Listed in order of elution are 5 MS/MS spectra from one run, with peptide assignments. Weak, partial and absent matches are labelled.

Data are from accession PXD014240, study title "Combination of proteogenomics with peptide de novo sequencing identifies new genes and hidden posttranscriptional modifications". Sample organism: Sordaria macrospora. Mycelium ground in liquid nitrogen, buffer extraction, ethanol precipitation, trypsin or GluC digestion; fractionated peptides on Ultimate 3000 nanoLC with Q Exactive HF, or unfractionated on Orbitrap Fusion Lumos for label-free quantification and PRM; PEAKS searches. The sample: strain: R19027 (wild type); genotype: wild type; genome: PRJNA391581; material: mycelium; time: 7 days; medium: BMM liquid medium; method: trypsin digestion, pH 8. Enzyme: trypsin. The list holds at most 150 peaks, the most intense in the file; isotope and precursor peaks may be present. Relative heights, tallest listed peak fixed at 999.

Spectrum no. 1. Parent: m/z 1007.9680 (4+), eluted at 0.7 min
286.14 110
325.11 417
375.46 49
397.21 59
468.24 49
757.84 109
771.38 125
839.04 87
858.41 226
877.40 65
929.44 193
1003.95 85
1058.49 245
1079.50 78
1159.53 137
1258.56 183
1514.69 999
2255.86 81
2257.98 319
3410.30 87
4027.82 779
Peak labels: no ion series assigned
Call: no confident match
Observed mass: 4027.843 Da

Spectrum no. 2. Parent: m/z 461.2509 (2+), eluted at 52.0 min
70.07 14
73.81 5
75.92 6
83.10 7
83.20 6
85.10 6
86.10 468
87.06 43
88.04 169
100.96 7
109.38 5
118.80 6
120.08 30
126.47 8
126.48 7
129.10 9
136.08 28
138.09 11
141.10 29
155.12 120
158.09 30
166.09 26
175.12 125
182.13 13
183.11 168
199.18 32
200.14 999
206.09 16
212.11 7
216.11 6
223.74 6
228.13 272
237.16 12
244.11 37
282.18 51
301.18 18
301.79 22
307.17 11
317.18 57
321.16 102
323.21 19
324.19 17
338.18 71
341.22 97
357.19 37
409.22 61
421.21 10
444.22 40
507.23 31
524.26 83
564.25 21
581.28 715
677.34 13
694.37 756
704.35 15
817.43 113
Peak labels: no ion series assigned
Call: not identified
Observed mass: 920.487 Da

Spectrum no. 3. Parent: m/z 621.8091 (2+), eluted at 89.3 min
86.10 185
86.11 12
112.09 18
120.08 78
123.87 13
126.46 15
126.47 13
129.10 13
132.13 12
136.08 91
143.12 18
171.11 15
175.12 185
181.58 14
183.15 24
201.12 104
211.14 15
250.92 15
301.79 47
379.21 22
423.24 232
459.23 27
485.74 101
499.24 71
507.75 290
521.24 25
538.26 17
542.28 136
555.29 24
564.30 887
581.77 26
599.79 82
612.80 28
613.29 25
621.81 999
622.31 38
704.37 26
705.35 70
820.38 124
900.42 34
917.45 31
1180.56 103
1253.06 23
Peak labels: no ion series assigned
Call: none found
Observed mass: 1241.604 Da

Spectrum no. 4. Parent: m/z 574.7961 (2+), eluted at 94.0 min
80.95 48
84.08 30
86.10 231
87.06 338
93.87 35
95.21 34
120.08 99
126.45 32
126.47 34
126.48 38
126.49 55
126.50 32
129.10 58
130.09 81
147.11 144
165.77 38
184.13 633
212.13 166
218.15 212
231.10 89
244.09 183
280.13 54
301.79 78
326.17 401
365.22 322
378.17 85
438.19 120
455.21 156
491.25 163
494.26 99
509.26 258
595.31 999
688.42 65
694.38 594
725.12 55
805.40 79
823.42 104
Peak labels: no ion series assigned
Call: none found
Observed mass: 1147.578 Da

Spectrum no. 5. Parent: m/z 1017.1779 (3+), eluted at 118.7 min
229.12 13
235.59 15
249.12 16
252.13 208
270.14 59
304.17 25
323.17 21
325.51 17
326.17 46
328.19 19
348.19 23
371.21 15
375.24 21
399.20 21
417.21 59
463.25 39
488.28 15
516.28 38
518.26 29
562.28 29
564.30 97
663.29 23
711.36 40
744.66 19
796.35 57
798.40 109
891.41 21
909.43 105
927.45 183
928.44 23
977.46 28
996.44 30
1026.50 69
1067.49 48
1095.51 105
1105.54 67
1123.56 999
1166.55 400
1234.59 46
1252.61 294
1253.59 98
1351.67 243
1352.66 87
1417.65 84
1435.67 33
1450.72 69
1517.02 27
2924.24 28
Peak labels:
- b(9), 1123.56
- b(11), 1351.67
- int. PAWTRW, 798.40
- b(8), 1026.50
- y(19)^2, 1105.54
- b(3), 326.17
- b(9)^2, 562.28
- b(2), 229.12
Call: VEPAWTRWPVEAEQVMVRTDDGKPPR
Assignment confidence: 0.60
Also possible: none close
Observed mass: 3048.512 Da